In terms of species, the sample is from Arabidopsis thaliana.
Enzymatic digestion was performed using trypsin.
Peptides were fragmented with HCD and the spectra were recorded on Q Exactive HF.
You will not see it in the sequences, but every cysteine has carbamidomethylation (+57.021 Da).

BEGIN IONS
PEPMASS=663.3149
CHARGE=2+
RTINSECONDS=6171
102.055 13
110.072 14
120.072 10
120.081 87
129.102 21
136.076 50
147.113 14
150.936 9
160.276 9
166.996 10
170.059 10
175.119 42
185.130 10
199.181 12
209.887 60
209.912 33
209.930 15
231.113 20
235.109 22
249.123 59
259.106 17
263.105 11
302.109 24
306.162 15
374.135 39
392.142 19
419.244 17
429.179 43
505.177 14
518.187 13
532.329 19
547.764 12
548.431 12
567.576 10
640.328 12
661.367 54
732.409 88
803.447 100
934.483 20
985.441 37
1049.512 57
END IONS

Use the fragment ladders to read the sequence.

With m/z 663.3149 and charge 2+, the precursor has a neutral mass of 1324.615 Da.

Reading the y ions from the C-terminus, with water plus a proton (19.018) as the start:
y1 175.119: +156.101 = R
y2 306.162: +131.043 = M
y3 419.244: +113.082 = L/I
y4 532.329: +113.085 = L/I
y5 661.367: +129.038 = E
y6 732.409: +71.042 = A
y7 803.447: +71.038 = A
y8 934.483: +131.036 = M
y9 1049.512: +115.029 = D
Step from the last y ion to MH+: 276.11 = possibly E + F

That gives {276.11}DMAAELLMR; these steps do not settle the rest. Read L as L or I.

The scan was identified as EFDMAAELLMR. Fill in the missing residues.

EF weighs 276.111, for the gap of 276.11.
The peptide's calculated mass is 1324.616 Da.

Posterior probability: 99%
Fragment assignments: a1 102.055 | imm(F) 120.081 | y1 175.119 | internal FD-CO 235.109 | a2 249.123 | b2-H2O 259.106 | internal FD 263.105 | y2 306.162 | b3-H2O 374.135 | b3 392.142 | y3 419.244 | b4-H2O 505.177 | y4 532.329 | y5 661.367 | y6 732.409 | y7 803.447 | y8 934.483 | y9 1049.512